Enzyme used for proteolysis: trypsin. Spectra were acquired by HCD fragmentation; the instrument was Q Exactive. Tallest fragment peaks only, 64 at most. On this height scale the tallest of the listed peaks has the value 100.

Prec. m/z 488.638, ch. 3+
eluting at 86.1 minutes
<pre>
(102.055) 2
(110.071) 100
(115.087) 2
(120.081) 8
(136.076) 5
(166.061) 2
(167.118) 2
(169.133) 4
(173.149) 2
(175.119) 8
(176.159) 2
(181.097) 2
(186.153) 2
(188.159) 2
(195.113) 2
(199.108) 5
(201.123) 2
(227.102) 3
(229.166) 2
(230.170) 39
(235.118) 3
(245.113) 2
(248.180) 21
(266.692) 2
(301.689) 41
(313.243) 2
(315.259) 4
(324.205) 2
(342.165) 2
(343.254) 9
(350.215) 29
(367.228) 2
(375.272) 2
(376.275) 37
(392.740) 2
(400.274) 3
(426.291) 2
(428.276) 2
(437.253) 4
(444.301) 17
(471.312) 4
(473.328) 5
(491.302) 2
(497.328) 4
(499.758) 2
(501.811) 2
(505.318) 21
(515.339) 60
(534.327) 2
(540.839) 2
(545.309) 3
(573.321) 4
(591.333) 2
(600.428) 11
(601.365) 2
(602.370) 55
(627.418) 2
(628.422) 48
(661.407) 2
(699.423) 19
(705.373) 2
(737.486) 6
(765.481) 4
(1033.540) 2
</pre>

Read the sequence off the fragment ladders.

A precursor at m/z 488.638 with charge 3+ means a neutral mass of 1462.892 Da.

y series, C-terminal end first, starting from the mass of water plus a proton (19.018):
y1 376.275: +357.257 = K(+229.16)
y2 505.318: +129.043 = E
y3 602.370: +97.052 = P
y4 699.423: +97.053 = P
MH+ minus the last y ion: 764.48 = a gap of unknown composition

Take a proton (1.007) as the start and read the b series from the N-terminus:
b1 343.254: +342.247 = L/I with the terminal +229.16
b2 444.301: +101.047 = T
b3 515.339: +71.038 = A
b4 628.422: +113.083 = L/I
b5 765.481: +137.059 = H

Matched to [TMT6plex]-LTALHPPEK[TMT6plex], 1462.891 Da calc. Telling L from I takes more than these masses.

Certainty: 0.99
Interpreted peaks: y1+ +K[TMT6plex] at 376.275 | y2+ +E at 505.318 | y3+ +P at 602.370 | y3++ at 301.689 | y4+ +P at 699.423 | y4++ at 350.215 | b1+ +[TMT6plex]-L at 343.254 | b2+ +T at 444.301 | b3+ +A at 515.339 | b4+ +L at 628.422 | b5+ +H at 765.481 | b2-H2O+ at 426.291 | b3-H2O+ at 497.328 | a1+ at 315.259 | a4+ at 600.428 | a5+ at 737.486 | int PP-CO at 167.118 | int PP at 195.113 | int PE-CO at 199.108 | int PE at 227.102 | int HP at 235.118 | immonium E at 102.055 | immonium H at 110.071 | cleaved tag at 230.170